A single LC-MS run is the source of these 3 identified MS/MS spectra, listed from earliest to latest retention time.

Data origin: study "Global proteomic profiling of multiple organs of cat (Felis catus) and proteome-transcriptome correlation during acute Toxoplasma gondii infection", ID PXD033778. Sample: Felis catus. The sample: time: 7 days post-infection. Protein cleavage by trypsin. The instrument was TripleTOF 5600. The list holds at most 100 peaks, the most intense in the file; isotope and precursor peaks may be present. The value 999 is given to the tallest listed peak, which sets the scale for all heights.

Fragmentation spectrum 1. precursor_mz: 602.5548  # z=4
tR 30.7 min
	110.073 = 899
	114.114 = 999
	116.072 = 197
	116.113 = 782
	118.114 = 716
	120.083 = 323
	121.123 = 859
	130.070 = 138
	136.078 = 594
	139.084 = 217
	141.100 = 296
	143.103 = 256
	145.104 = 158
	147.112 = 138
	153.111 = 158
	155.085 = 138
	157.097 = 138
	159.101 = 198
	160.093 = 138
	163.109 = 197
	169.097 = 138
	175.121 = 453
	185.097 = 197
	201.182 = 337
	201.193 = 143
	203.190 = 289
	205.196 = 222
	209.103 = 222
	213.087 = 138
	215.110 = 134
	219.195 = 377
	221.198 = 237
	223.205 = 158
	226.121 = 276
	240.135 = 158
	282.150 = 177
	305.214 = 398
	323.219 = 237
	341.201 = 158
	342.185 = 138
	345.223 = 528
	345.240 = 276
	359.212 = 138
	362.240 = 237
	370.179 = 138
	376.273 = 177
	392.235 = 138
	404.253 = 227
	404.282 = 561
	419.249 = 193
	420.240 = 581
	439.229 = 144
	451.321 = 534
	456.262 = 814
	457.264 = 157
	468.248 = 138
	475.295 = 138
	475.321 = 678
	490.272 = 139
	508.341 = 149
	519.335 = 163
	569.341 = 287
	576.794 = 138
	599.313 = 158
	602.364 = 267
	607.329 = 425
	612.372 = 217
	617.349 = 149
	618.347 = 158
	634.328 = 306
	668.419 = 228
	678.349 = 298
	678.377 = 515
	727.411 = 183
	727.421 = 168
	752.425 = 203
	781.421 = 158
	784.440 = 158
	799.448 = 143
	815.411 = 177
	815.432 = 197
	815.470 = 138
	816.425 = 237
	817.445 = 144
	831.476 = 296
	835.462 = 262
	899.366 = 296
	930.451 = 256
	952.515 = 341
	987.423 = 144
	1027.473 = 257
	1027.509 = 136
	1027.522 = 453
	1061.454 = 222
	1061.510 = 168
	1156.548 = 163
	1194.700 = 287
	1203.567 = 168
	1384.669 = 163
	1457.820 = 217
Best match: (+304.21)-VAHDGPAAEVEPDHAFDGLR
Assignment confidence: very high
Also possible: none found
Annotation: 110.07 imm. H, 114.11 tag reporter, 116.11 tag reporter, 118.11 tag reporter, 121.12 tag reporter, 175.12 y1, 226.12 internal GPA, 240.14 internal PAA, 305.21 whole tag, 345.22 y3, 404.28 b1, 468.25 internal PAAEV, 475.32 b2, 576.79 b9^2+, 607.33 y5, 612.37 b3, 678.35 y6, 727.41 b4, 784.44 b5, 815.41 y7, 930.45 y8, 952.52 b7, 1027.51 y9, 1156.55 y10, 1384.67 y12

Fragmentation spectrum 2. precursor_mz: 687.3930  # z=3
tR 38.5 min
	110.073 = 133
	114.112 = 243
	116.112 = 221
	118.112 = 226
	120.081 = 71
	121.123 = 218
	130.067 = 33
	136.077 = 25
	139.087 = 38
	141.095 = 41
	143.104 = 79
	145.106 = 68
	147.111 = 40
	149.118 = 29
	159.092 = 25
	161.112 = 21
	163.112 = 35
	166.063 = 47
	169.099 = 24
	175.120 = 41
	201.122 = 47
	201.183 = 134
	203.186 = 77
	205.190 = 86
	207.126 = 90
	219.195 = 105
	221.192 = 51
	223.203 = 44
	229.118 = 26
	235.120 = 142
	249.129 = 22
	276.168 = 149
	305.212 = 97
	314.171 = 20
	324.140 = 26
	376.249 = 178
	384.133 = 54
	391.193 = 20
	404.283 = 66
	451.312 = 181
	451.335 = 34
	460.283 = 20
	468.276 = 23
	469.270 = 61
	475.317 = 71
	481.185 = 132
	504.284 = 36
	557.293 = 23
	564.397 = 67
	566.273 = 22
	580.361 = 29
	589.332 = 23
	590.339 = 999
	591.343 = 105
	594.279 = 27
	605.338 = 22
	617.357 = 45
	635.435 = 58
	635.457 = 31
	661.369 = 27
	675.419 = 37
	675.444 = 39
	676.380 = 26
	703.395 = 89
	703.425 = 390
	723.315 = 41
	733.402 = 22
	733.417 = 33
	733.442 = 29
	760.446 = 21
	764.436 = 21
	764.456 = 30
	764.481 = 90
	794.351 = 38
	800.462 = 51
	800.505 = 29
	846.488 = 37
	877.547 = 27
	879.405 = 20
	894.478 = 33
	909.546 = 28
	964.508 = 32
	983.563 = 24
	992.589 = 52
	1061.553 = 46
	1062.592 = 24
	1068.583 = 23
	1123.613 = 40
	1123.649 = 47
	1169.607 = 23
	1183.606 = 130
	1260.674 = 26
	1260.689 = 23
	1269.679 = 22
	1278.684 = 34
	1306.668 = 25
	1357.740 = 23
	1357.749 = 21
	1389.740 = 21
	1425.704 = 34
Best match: (+304.21)-AVDIPHMDIEALK(+304.21)
Assignment confidence: very high
Also possible: none found
Annotation: 110.07 imm. H, 114.11 tag reporter, 116.11 tag reporter, 118.11 tag reporter, 121.12 tag reporter, 201.12 internal DI-CO, 229.12 internal DI, 235.12 internal PH, 305.21 whole tag, 314.17 internal IEA, 376.25 b1, 384.13 internal HMD, 451.31 y1, 469.27 b6^2+, 475.32 b2, 481.19 internal PHMD, 564.40 y2, 590.34 b3, 591.34 b3 13C, 635.44 y3, 703.43 b4, 723.32 internal PHMDIE, 764.48 y4, 877.55 y5, 992.59 y6, 1068.58 b7, 1123.65 y7, 1183.61 b8, 1260.69 y8, 1278.68 b9-H2O, 1357.75 y9, 1425.70 b10

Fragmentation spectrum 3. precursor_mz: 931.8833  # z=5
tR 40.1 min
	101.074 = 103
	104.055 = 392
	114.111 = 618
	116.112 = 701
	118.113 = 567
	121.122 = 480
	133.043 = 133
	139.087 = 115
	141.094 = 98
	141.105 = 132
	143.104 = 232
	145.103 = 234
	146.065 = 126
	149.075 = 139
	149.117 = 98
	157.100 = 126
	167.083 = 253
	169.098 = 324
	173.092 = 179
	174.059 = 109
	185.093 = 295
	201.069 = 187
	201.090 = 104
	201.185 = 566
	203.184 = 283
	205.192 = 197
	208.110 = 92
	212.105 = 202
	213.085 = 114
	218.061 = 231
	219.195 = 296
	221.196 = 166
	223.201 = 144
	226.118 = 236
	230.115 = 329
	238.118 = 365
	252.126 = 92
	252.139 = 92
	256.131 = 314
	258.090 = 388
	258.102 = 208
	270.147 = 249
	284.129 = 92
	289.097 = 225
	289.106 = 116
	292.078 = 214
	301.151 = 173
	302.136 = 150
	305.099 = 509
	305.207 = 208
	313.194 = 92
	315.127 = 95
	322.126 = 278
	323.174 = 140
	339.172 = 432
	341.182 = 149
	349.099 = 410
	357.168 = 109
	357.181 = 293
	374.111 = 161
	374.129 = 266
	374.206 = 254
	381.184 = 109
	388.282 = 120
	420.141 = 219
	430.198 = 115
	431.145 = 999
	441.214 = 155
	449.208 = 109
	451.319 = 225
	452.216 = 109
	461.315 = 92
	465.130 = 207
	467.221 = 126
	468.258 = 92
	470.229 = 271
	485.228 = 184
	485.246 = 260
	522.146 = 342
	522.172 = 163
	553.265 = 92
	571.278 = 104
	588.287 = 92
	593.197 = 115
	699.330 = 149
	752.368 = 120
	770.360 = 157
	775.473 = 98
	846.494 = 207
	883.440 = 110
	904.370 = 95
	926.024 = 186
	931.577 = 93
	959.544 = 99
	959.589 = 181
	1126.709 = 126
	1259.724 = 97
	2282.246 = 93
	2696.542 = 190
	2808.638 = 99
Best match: (+42.01)-MMC(+57.02)GAPSATQPATAETQAIADQVK(+304.21)PQLEEQENK(+304.21)K(+304.21)
Assignment confidence: high
Also possible: none found
Annotation: 104.06 imm. M, 114.11 tag reporter, 116.11 tag reporter, 118.11 tag reporter, 121.12 tag reporter, 133.04 imm. C(cam), 146.07 a1, 174.06 b1, 305.10 b2, 451.32 y1, 465.13 b3, 522.15 b4, 593.20 b5, 926.02 y10^2+, 1126.71 y4, 2696.54 y15